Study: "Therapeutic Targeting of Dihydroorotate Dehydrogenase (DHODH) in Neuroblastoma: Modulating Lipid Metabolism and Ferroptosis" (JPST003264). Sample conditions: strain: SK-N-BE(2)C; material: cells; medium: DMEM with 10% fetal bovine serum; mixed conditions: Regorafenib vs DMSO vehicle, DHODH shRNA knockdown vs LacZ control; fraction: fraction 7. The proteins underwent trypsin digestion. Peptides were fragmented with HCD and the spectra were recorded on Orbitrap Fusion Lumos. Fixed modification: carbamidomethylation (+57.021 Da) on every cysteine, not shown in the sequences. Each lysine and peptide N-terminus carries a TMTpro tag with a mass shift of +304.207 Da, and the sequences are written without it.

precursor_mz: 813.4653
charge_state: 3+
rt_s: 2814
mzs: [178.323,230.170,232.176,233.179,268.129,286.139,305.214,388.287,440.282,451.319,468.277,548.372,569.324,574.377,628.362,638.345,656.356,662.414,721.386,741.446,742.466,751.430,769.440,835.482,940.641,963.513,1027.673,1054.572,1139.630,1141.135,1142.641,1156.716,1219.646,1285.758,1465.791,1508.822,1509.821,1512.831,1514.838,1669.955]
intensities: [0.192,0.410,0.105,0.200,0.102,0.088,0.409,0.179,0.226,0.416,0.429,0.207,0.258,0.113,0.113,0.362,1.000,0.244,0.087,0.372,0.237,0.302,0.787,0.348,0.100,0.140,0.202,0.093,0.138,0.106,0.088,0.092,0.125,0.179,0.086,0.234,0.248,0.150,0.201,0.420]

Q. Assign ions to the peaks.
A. 656.356 is b3; 769.440 is b4; 468.277 is b1; 1669.955 is y10; 451.319 is y1; 305.214 is intact tag; 741.446 is a4; 638.345 is b3-H2O; 835.482 is y10++; 751.430 is b4-H2O; 569.324 is b2; 440.282 is a1; 1027.673 is y4; 1285.758 is y6; 628.362 is a3; 268.129 is PTS-H2O internal; 940.641 is y3; 1054.572 is b7; 1156.716 is y5; 286.139 is PTS internal

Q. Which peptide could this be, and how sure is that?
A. YTSIPTSVEESGKK, confident

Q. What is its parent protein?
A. Fanconi anemia group I protein (FANCI, Q9NVI1), residues 885 to 898.

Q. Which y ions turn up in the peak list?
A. y1, y3, y4, y5, y6 and y10.